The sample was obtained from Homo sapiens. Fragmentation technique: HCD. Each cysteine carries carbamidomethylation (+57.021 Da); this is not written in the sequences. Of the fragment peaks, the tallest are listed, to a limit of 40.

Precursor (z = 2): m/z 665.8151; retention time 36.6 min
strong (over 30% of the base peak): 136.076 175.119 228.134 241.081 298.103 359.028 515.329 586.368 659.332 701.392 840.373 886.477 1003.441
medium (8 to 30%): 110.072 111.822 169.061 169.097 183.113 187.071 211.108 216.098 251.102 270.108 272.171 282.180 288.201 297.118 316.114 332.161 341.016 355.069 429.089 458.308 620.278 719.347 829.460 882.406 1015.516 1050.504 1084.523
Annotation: y(1) +R = 175.119 | y(2) +L = 288.201 | y(4) +GL = 458.308 | y(5) +G = 515.329 | y(6) +A = 586.368 | y(7) +D = 701.392 | y(8) +Q = 829.460 | y(9) +G = 886.477 | y(10) +E = 1015.516 | b(2) +EG = 187.071 | b(3) +E = 316.114 | b(2)-H2O = 169.061 | b(3)-H2O = 298.103 | int(GGL) = 228.134
Top hit: EGEEGQDAGGLLR, probability 99%
Monoisotopic mass: 1329.6161 Da
Share of listed intensity explained: 48%
Protein match: E3 ubiquitin-protein ligase HUWE1 (HUWE1, Q7Z6Z7)
Position in protein: 4051-4063
Measured neutral mass: 1329.616 Da
Residues whose order the peaks leave open: E1-G2, G10-L11